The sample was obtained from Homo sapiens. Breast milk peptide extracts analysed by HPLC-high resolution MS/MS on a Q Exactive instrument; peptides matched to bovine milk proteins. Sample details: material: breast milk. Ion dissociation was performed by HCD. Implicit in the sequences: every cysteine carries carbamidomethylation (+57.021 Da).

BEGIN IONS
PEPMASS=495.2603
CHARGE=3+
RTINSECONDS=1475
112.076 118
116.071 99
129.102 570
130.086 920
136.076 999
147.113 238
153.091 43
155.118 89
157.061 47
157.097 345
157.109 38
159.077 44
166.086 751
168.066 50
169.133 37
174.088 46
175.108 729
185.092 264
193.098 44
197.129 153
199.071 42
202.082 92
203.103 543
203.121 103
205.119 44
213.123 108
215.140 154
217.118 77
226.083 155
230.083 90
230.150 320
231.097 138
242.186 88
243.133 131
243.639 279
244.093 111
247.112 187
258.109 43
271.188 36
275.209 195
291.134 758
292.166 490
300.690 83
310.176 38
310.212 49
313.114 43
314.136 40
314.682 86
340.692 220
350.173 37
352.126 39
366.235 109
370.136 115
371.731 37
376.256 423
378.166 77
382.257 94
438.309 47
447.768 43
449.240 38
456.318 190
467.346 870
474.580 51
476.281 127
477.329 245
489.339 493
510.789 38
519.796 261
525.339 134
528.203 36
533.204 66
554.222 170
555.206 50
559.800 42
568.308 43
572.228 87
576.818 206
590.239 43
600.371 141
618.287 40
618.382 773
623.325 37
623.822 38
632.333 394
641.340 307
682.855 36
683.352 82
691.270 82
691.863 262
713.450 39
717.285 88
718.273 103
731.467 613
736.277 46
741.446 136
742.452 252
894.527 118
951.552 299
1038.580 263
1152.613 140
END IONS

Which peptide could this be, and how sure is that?
TTENSGYLEITKK
Assignment confidence: 0.99

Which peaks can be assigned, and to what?
ion	m/z
y_1	147.113
y_2	275.209
y_3	376.256
y_4	489.339
y_5	618.382
y_6	731.467
y_6++	366.235
y_7	894.527
y_7++	447.768
y_8	951.552
y_8++	476.281
y_9	1038.580
y_9++	519.796
y_10++	576.818
y_11++	641.340
y_12++	691.863
b_2	203.103
b_6	590.239
y_1-H2O	129.102
y_1-NH3	130.086
y_5-H2O	600.371
y_5-H2O++	300.690
y_6-H2O	713.450
y_9-H2O++	510.789
y_10-NH3++	568.308
y_11-H2O++	632.333
y_12-H2O++	682.855
y_12-NH3++	683.352
b_2-H2O	185.092
b_3-H2O	314.136
b_6-H2O	572.228
b_7-NH3	736.277
a_2	175.108
int(NS-CO)	174.088
int(IT-H2O)	197.129
int(NS)	202.082
int(IT)	215.140
int(EN-H2O)	226.083
int(TK)	230.150
int(TE)	231.097
int(LE)	243.133
int(EN)	244.093
Imm-Y	136.076

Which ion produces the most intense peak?
m/z: 136.076 | Ion: Imm-Y | Description: the immonium ion of tyrosine

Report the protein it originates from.
Bile salt-activated lipase (CEL, P19835), residues 512 to 524.

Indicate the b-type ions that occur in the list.
b2 and b6.